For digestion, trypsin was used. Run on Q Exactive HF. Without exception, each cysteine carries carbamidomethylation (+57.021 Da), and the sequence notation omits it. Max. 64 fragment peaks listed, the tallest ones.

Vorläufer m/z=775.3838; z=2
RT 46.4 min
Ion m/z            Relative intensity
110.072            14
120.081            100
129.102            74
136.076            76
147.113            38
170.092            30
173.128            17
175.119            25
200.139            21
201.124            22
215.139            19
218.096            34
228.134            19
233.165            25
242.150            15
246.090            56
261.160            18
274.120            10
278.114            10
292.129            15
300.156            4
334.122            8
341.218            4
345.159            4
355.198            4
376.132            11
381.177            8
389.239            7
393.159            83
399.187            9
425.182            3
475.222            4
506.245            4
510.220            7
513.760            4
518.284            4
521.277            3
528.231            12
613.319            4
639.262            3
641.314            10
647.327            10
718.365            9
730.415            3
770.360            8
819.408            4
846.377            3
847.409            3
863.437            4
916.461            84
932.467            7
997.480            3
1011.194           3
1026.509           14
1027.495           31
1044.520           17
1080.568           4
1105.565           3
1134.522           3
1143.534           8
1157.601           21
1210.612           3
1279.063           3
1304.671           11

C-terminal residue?
Lysine, written K.

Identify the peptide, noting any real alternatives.
NMFIQPTAEELEK
Estimated probability: 0.99
Alternative assignments: nothing close

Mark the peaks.
147.113,y1 +K
389.239,y3 +LE
518.284,y4 +E
647.327,y5 +E
718.365,y6 +A
819.408,y7 +T
916.461,y8 +P
1044.520,y9 +Q
1157.601,y10 +I
1304.671,y11 +F
246.090,b2 +NM
393.159,b3 +F
506.245,b4 +I
129.102,y1-H2O
1026.509,y9-H2O
1027.495,y9-NH3
513.760,y9-H2O++
376.132,b3-NH3
218.096,a2
233.165,int(FI-CO)
242.150,int(IQ)
261.160,int(FI)
399.187,int(PTAE)
528.231,int(PTAEE)
641.314,int(PTAEEL)
120.081,immonium F